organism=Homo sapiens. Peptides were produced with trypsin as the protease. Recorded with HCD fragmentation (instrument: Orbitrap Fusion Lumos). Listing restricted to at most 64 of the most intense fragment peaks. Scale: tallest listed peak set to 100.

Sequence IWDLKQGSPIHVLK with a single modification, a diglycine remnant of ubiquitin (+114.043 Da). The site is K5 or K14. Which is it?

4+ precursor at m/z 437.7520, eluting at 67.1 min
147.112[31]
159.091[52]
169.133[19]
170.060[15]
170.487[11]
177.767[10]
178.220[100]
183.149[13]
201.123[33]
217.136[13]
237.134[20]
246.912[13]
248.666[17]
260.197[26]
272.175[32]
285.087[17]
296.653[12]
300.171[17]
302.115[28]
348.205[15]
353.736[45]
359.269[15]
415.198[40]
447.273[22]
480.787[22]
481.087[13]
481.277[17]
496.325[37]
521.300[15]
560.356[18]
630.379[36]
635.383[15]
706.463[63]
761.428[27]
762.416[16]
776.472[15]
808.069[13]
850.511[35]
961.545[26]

The location is K5: IWDLK(gg)QGSPIHVLK. Evidence: y(6) 2+ at 353.736, y(4) at 496.325 and y(6) at 706.463. Fits K5. Does not fit K14.

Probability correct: 99%
Interpreted peaks:
* 147.112 = y(1) +K
* 260.197 = y(2) +L
* 359.269 = y(3) +V
* 496.325 = y(4) +H
* 248.666 = y(4) 2+
* 706.463 = y(6) +PI
* 353.736 = y(6) 2+
* 850.511 = y(8) +GS
* 300.171 = b(2) +IW
* 415.198 = b(3) +D
* 776.472 = y(7)-NH3
* 961.545 = y(9)-NH3
* 480.787 = y(9)-H2O 2+
* 481.277 = y(9)-NH3 2+
* 272.175 = a(2)
* 237.134 = HV internal
* 302.115 = WD internal
* 348.205 = PIH internal
* 447.273 = PIHV internal
* 560.356 = PIHVL internal
* 159.091 = immonium W